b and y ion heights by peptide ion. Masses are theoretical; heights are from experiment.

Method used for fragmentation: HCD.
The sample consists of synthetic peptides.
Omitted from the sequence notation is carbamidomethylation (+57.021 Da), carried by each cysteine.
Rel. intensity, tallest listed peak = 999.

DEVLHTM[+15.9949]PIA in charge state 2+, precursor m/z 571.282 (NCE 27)
(842.371 999) [b_7]; (421.689 320) [b_7++]; (245.077 250) [b_2];
(300.192 200) [y_3]; (470.216 160) [b_8++]; (344.145 90) [b_3];
(695.336 90) [b_6]; (526.758 80) [b_9++]; (897.486 50) [y_8];
(594.288 40) [b_5]; (798.418 40) [y_7]; (203.139 20) [y_2];
(457.229 20) [b_4]; (685.334 20) [y_6]; (939.424 20) [b_8];
(1052.508 20) [b_9]

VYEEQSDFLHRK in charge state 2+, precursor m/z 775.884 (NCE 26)
(644.818 999) [y_10++]; (726.349 879) [y_11++]; (700.425 729) [y_5];
(902.484 639) [y_7]; (440.273 440) [y_3]; (263.139 430) [b_2];
(303.214 380) [y_2]; (580.296 360) [y_9++]; (1288.628 360) [y_10];
(851.342 340) [b_7]; (1030.543 330) [y_8]; (815.452 320) [y_6];
(1159.585 310) [y_9]; (702.831 290) [b_11++]; (392.182 260) [b_3];
(521.224 150) [b_4]; (649.283 100) [b_5]; (553.357 90) [y_4]

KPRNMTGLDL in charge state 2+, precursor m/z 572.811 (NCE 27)
(507.263 999) [b_9++]; (449.750 360) [b_8++]; (898.493 270) [b_8];
(247.129 260) [y_2]; (1016.519 230) [y_9]; (1013.520 150) [b_9];
(785.409 120) [b_7]; (132.102 90) [y_1]; (393.208 50) [b_7++];
(627.340 50) [b_5]; (728.387 50) [b_6]; (364.697 40) [b_6++];
(508.763 30) [y_9++]; (919.467 30) [y_8]

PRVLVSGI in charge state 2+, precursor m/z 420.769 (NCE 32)
(709.436 999) [b_7]; (565.382 849) [b_5]; (132.102 839) [y_1];
(466.314 829) [b_4]; (189.123 739) [y_2]; (652.414 460) [b_6];
(254.161 230) [b_2]; (276.155 210) [y_3]; (353.230 130) [b_3];
(233.660 80) [b_4++]; (326.711 50) [b_6++]; (355.221 30) [b_7++];
(743.477 30) [y_7]; (283.195 20) [b_5++]; (375.224 10) [y_4]